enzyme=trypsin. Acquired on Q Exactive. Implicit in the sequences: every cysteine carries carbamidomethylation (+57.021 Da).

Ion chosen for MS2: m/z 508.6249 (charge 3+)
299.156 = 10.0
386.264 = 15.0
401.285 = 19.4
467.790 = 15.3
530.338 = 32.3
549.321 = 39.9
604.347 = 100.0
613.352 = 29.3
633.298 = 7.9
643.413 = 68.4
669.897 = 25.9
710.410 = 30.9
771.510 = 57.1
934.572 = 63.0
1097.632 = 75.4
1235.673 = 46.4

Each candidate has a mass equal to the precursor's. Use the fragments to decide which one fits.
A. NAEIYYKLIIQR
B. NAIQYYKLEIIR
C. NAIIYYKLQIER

Select B (NAIQYYKLEIIR).

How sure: very strong, 99%
Ion assignments: 401.285 = y3, 467.790 = y7(2+), 549.321 = y8(2+), 604.347 = y9-H2O(2+), 613.352 = y9(2+), 643.413 = y5, 669.897 = y10(2+), 771.510 = y6, 934.572 = y7, 1097.632 = y8